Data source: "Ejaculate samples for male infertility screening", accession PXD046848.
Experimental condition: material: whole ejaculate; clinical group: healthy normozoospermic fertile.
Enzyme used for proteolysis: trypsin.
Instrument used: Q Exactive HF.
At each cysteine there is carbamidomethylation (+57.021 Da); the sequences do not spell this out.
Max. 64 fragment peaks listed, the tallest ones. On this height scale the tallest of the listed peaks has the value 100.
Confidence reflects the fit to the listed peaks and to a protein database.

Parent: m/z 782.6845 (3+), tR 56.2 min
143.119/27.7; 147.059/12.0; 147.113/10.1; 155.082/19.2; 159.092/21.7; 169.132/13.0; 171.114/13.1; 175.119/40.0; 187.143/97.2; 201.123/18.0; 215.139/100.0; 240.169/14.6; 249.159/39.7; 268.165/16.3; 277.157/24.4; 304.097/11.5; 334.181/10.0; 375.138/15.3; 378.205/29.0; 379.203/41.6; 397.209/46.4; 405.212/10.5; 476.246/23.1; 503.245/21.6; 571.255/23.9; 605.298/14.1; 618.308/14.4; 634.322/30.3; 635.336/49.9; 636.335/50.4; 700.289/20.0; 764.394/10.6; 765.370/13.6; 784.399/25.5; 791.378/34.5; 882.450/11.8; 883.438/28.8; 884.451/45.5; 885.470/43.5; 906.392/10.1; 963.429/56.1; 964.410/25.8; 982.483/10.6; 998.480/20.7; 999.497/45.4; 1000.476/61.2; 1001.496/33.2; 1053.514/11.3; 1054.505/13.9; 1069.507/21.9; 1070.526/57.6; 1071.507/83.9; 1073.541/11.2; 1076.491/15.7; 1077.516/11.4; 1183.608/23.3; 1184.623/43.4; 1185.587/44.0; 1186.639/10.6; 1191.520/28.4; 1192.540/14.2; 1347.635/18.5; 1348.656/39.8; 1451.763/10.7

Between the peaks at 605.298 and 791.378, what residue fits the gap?
Gap of 186.080 observed, consistent with residue mass 186.079 for tryptophan (W).

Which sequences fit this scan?
E[Methyl]CPGIEPVCVDLGDWEATER
ID confidence: 90%
Lower-ranked matches: none in contention

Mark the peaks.
immonium W 159.092, y1 175.119, b2 304.097, y3 405.212, y4 476.246, b5 571.255, y5 605.298, b6 700.289, y6 791.378, y7 906.392, y8 963.429, y9 1076.491, y10 1191.520

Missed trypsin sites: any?
No missed cleavages.